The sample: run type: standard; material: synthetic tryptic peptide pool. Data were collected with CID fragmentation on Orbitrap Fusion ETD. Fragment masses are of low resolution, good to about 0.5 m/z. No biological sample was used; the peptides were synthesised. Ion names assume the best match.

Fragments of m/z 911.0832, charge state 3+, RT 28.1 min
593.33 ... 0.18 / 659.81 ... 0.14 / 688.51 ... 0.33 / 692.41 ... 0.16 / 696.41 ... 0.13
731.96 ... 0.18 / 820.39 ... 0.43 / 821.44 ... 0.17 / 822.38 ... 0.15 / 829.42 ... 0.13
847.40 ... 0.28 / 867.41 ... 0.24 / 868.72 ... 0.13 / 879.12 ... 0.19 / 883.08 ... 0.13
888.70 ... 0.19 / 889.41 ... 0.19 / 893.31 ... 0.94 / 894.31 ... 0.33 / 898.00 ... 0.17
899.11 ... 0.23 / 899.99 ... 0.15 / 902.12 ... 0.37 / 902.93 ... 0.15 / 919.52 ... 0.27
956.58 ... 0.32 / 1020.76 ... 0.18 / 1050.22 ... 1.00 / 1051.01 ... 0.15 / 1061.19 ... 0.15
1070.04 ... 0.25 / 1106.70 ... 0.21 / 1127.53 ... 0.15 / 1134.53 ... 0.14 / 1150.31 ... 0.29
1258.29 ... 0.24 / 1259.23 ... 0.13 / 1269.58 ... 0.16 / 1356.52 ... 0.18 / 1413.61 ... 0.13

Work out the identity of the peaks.
y(5) 593.33
y(6) +V 692.41
y(7) +Q 820.39
y(8) +V 919.52
y(10) +SQ 1134.53
y(12)^2 +PS 659.81
y(13)^2 +G 688.51
y(14)^2 +S 731.96
y(16)^2 +C(+57.02)L 868.72
y(19)^2 +PEH 1050.22
y(20)^2 +L 1106.70
y(21)^2 +S 1150.31
y(23)^2 +SE 1258.29
b(11) 1269.58
b(12) +S 1356.52
b(13) +G 1413.61
b(18)^2 956.58
b(19)^2 +Q 1020.76
b(20)^2 +V 1070.04
b(21)^2 +D 1127.53
b(17)-H2O^2 898.00
b(20)-H2O^2 1061.19
y(7) 13C 821.44

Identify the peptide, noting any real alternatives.
* SESESLPEHC(+57.02)LSGPSSQVQVDTTEK, probability 99%

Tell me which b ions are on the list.
b11, b12, b13, b18, b19, b20 and b21.

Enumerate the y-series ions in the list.
y5, y6, y7, y8, y10, y12, y13, y14, y16, y19, y20, y21 and y23.

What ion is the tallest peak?
The annotation at m/z 1050.22 is y(19)^2, which stands for the last 19 residues (PEHCLSGPSSQVQVDTTEK), charge 2+.

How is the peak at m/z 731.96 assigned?
m/z 731.96 is y(14)^2: the last 14 residues (SGPSSQVQVDTTEK), charge 2+.